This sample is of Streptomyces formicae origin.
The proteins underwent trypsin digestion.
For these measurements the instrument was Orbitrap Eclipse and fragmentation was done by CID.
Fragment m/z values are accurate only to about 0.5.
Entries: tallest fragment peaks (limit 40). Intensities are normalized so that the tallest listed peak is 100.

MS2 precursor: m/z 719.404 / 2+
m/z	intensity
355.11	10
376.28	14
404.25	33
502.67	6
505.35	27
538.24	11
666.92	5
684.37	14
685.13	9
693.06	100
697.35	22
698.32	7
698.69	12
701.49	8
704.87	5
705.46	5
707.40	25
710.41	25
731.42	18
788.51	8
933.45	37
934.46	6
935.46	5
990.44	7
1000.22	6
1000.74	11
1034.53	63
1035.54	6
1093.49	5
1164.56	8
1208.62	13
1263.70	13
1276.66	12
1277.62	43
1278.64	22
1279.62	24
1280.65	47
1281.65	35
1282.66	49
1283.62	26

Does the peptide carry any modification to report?
Yep: a TMTpro tag on the N-terminus.

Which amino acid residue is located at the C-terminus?
R (arginine).

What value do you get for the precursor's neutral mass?
Using (m/z − 1.00728) × 2, the mass is 1436.793 Da.

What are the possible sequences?
(+304.21)-VTPEGFSAAVR, 0.99

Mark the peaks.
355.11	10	unknown
376.28	14	a1
404.25	33	b1
502.67	6	unknown
505.35	27	b2
538.24	11	unknown
666.92	5	unknown
684.37	14	unknown
685.13	9	unknown
693.06	100	unknown
697.35	22	unknown
698.32	7	unknown
698.69	12	unknown
701.49	8	unknown
704.87	5	unknown
705.46	5	unknown
707.40	25	y7
710.41	25	parent-H2O++
731.42	18	b4
788.51	8	b5
933.45	37	y9
934.46	6	y9 isotope
935.46	5	unknown
990.44	7	unknown
1000.22	6	unknown
1000.74	11	unknown
1034.53	63	y10
1035.54	6	y10 isotope
1093.49	5	b8
1164.56	8	b9
1208.62	13	unknown
1263.70	13	b10
1276.66	12	unknown
1277.62	43	unknown
1278.64	22	unknown
1279.62	24	unknown
1280.65	47	unknown
1281.65	35	unknown
1282.66	49	unknown
1283.62	26	unknown

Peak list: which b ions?
b1, b2, b4, b5, b8, b9 and b10.